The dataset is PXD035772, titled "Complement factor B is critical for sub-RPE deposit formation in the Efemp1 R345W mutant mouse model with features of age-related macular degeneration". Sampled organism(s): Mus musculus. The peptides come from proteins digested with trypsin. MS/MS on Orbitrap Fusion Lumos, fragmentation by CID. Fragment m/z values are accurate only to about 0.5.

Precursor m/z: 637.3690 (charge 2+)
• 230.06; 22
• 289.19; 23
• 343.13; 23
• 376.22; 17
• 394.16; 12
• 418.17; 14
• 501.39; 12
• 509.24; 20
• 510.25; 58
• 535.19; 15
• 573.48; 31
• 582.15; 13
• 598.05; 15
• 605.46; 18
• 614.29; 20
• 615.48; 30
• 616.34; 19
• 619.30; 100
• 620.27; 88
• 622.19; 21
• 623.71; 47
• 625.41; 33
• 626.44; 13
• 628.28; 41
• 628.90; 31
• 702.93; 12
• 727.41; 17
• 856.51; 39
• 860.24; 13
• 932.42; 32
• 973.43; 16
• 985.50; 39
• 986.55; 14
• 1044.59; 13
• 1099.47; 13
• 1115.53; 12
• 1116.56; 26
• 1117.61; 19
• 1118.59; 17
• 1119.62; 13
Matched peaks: {"y2": 289.19, "y3": 418.17, "y7": 860.24, "y8": 973.43, "b3": 501.39, "b4": 614.29, "b5": 727.41, "b6": 856.51, "b7": 985.50, "b8": 1099.47, "prec-H2O++": 628.28, "b7 M+1": 986.55}
Matches:
1. [+229.1629]-ALSLLEENR (99%)
Theoretical neutral mass: 1272.7241 Da
Error: -0.5 ppm
Share of listed intensity explained: 25%
Backbone bonds with an ion: 8 of 8
Species: Mus musculus
Measured neutral mass: 1272.723 Da